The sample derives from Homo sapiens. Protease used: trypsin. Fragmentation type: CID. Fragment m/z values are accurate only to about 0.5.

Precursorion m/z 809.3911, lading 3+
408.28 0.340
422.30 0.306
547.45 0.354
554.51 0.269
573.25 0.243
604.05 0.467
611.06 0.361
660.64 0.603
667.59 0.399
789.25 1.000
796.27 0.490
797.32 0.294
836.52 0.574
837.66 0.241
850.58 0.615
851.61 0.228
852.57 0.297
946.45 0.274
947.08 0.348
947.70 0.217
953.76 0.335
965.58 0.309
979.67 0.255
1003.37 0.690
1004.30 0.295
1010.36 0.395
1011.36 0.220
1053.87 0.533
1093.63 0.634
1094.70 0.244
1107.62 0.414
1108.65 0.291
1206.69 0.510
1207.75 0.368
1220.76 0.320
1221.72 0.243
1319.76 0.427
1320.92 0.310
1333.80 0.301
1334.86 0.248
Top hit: VSVLC[Carbamidomethyl]QENYLIQEGEEITC[Propionamide]K [about even]
Observed mass: 2425.151 Da
Assigned peaks:
y(3) 422.30
y(9)(2+) 554.51
b(10)(2+) 604.05
y(10)(2+) 611.06
b(11)(2+) 660.64
y(11)(2+) 667.59
b(13)(2+) 789.25
y(7) 850.58
y(7) iso1 851.61
b(16)(2+) 946.45
y(8) 979.67
b(17)(2+) 1003.37
b(18)(2+) 1053.87
b(9) 1093.63
b(9) iso1 1094.70
y(9) 1107.62
y(9) iso1 1108.65
b(10) 1206.69
b(10) iso1 1207.75
y(10) 1220.76
y(10) iso1 1221.72
b(11) 1319.76
b(11) iso1 1320.92
y(11) 1333.80
y(11) iso1 1334.86